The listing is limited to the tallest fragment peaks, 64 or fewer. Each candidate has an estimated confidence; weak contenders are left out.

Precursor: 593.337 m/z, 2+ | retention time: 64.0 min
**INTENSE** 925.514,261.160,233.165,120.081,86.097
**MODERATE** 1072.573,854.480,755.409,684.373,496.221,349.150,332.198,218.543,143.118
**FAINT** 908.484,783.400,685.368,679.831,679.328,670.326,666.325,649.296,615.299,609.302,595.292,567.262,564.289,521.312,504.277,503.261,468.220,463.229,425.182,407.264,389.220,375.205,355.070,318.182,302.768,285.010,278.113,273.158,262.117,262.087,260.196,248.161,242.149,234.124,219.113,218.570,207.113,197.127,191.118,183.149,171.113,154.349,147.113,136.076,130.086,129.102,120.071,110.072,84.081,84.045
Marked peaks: 147.11 = y1 +K | 260.20 = y2 +I | 407.26 = y3 +F | 521.31 = y4 +N | 684.37 = y5 +Y | 755.41 = y6 +A | 854.48 = y7 +V | 925.51 = y8 +A | 1072.57 = y9 +F | 261.16 = b2 +IF | 332.20 = b3 +A | 129.10 = y1-H2O | 130.09 = y1-NH3 | 504.28 = y4-NH3 | 233.17 = a2 | 143.12 = int(AV-CO) | 171.11 = int(AV) | 191.12 = int(FA-CO) | 219.11 = int(FA) | 234.12 = int(NF-CO) | 242.15 = int(AVA) | 262.12 = int(NF) | 278.11 = int(YN) | 318.18 = int(FAV) | 349.15 = int(AYN) | 375.21 = int(NFI) | 389.22 = int(FAVA) | 425.18 = int(YNF) | 496.22 = int(AYNF) | 84.08 = imm(K-NH3) | 86.10 = imm(L/I) | 120.08 = imm(F) | 136.08 = imm(Y)
Call: IFAVAYNFIK - confident, 99%
Mods: none
Formula: C60H88N12O13
Theoretical neutral mass: 1184.6594 Da
Matched intensity: 84%
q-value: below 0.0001
Organism: Drosophila melanogaster

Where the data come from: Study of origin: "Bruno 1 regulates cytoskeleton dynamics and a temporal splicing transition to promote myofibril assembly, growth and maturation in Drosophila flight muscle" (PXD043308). The analysed material came from Drosophila melanogaster. Sample conditions: material: flight muscle. Protease for the digest: trypsin. Instrument: Q Exactive HF; fragmentation: HCD.